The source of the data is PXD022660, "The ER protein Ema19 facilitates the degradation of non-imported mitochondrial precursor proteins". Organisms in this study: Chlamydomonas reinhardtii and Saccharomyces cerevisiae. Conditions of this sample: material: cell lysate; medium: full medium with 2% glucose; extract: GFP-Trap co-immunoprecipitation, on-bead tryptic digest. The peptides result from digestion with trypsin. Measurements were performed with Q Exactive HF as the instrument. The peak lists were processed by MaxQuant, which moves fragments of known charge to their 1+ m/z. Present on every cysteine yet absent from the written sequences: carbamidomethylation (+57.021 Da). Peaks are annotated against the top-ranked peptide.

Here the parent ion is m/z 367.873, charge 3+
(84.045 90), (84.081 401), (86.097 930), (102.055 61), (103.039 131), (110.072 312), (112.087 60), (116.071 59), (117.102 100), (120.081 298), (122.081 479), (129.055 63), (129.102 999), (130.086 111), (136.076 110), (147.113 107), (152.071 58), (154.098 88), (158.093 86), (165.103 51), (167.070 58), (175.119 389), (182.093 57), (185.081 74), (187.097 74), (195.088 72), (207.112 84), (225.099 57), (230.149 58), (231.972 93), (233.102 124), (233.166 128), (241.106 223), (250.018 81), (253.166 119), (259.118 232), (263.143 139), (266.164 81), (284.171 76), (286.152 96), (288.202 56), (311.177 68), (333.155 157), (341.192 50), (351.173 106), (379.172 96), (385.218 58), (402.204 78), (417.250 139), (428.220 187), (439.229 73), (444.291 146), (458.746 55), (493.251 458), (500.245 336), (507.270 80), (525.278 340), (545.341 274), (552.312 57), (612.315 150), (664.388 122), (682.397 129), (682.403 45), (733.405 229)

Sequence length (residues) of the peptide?
Number of residues: 10.

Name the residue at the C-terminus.
K, lysine.

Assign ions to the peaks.
y1+ +K 147.113
y2+ +H 284.171
y3+ +G 341.192
y4+ +S 428.220
y5+ +P 525.278
y5++ 263.143
y6+ +S 612.315
b2+ +TK 230.149
y1-H2O+ 129.102
y1-NH3+ 130.086
y5-H2O+ 507.270
internal-PSGH 379.172
immonium K-NH3 84.081
immonium L/I 86.097
immonium H 110.072
immonium F 120.081

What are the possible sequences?
TKFLSPSGHK
Estimated probability: 0.99

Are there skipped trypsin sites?
Yes: after K2 (1 in all).

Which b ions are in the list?
b2.